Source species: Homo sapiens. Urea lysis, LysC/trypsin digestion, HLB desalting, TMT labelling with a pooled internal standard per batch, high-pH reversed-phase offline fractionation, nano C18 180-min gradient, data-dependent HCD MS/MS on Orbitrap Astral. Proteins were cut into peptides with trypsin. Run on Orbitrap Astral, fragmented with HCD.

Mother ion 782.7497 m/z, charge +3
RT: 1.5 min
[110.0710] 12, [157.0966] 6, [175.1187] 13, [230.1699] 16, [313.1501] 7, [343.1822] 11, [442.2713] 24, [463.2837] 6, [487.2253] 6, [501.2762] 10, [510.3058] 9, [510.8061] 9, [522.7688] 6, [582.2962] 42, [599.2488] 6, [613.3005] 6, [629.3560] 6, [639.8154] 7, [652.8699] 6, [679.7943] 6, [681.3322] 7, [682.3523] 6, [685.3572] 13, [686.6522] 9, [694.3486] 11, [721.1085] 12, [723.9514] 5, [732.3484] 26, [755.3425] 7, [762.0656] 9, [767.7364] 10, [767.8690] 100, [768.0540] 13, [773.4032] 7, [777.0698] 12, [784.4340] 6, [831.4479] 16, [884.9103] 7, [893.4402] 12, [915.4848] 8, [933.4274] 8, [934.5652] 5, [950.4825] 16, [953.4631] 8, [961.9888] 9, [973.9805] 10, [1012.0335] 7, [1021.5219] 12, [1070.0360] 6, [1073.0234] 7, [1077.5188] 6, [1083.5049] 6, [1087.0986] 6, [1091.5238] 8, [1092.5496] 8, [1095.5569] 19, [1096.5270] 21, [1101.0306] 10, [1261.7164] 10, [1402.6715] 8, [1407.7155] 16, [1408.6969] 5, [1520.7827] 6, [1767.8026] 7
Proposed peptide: [TMTpro]-HQDVPSQDDSK[TMTpro]PTQR [90%]
Chemical formula: C86[13C]14H162N26[15N]4O34
Monoisotopic mass: 2345.2221 Da
Precursor mass error: +2.2 ppm
Share of listed intensity explained: 18%
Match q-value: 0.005
From protein: L-aminoadipate-semialdehyde dehydrogenase-phosphopantetheinyl transferase (AASDHPPT, Q9NRN7)
Location: 253-267
Precursor neutral mass: 2345.227 Da
Peak assignments:
- 175.1187: y1
- 501.2762: y4
- 510.8061: y6^2+
- 831.4479: y12^2+
- 442.2713: b1
- 685.3572: b3
- 343.1822: b3^2+
- 784.4340: b4
- 777.0698: precursor-NH3^3+
- 313.1501: internal PSQ
- 110.0710: imm(H)